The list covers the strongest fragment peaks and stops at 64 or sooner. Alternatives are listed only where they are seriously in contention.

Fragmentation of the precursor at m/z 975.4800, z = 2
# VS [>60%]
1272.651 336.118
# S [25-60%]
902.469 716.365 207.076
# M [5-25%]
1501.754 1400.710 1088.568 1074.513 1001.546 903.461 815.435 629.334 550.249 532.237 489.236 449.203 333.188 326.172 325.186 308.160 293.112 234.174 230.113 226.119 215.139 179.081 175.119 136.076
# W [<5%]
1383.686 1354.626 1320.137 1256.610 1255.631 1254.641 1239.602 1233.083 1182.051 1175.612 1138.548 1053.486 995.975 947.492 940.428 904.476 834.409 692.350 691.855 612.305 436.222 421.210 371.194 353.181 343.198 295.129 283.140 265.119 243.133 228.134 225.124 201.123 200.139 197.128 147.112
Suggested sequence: [+43.0058]-YELTQPSSVSVSPGQTAR [confident, 99%]
PTMs: carbamylation on the N-terminus
Elemental formula: C82H132N24O31
Protein: Immunoglobulin lambda variable 3-27 (IGLV3-27, P01718)
Protein positions: 21-38
Observed mass: 1948.945 Da
Stretches of unproven order: P13-A17
Peak assignments: 175.12 [y1 +R], 629.33 [y6], 716.37 [y7 +S], 815.44 [y8 +V], 902.47 [y9 +S], 1001.55 [y10 +V], 1088.57 [y11 +S], 1175.61 [y12 +S], 1272.65 [y13 +P], 1400.71 [y14 +Q], 1501.75 [y15 +T], 207.08 [b1 +[+43.0058]-Y], 336.12 [b2 +E], 449.20 [b3 +L], 550.25 [b4 +T], 612.31 [y6-NH3], 1254.64 [y13-H2O], 1255.63 [y13-NH3], 1383.69 [y14-NH3], 691.86 [y14-H2O++], 692.35 [y14-NH3++], 532.24 [b4-H2O], 179.08 [a1], 421.21 [a3], 197.13 [LT-H2O internal], 215.14 [LT internal], 225.12 [EL-H2O internal], 226.12 [QP internal], 230.11 [TQ internal], 243.13 [EL internal], 283.14 [PGQ internal], 325.19 [LTQ-H2O internal], 343.20 [LTQ internal], 371.19 [PSSV internal], 136.08 [imm(Y)]

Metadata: Origin (species): Homo sapiens. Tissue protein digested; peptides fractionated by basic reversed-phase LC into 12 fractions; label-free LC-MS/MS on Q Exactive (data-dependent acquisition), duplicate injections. Ion dissociation was performed by HCD.